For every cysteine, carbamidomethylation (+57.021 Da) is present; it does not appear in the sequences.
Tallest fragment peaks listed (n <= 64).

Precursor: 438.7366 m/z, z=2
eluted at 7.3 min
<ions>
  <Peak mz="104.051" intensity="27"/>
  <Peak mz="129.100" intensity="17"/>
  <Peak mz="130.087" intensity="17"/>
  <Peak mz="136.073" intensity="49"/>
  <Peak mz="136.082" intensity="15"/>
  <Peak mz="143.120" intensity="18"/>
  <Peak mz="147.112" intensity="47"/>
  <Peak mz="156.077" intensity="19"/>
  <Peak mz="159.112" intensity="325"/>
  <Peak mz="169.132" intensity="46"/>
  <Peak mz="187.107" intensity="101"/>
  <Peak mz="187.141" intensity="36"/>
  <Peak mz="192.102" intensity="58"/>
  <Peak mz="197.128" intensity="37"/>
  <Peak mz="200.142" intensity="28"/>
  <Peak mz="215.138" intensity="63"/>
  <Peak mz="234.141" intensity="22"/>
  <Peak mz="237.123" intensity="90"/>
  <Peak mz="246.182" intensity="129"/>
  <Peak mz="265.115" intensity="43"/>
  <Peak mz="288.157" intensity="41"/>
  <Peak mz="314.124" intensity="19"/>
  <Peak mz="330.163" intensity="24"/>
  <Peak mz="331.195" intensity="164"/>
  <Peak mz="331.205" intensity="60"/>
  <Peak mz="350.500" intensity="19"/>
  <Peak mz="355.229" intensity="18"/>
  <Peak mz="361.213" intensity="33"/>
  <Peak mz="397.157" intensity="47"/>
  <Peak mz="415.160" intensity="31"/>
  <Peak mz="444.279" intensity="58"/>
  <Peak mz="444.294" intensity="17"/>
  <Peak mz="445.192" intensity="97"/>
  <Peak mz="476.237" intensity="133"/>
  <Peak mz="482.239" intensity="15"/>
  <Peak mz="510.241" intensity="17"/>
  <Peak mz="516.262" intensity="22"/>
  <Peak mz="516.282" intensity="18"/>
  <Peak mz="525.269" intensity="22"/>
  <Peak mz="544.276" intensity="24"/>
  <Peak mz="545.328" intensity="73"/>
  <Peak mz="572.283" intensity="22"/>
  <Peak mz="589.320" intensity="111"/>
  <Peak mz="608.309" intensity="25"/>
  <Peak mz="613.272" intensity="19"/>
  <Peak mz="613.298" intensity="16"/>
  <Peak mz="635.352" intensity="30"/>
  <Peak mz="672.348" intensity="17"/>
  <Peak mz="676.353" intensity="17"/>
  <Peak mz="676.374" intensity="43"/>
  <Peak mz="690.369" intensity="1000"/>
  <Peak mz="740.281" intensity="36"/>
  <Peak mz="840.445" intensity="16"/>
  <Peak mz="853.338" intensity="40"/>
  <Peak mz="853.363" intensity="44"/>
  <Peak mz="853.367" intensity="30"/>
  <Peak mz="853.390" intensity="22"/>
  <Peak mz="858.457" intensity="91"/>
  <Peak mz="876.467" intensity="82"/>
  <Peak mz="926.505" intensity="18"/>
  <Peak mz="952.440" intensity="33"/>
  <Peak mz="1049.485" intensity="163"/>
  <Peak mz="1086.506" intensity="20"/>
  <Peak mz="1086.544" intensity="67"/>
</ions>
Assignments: 147.112 -> y1 | 246.182 -> y2 | 361.213 -> y3 | 476.237 -> y4 | 589.320 -> y5 | 690.369 -> y6 | 187.107 -> b2 | 288.157 -> b3 | 516.262 -> b5 | 130.087 -> y1-NH3 | 672.348 -> y6-H2O | 159.112 -> a2 | 876.467 -> p | 197.128 -> internal-TI-H2O | 215.138 -> internal-TI | 445.192 -> internal-TIDD
Top candidate: SVTIDDVK
How sure: 0.99
Precursor error: -1.6 ppm
Species: Strongyloides stercoralis
Measured neutral mass: 875.459 Da
Residues whose order the peaks leave open: S1-V2

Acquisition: The sample derives from Strongyloides stercoralis. The protease here was trypsin. The instrument used was TripleTOF 5600.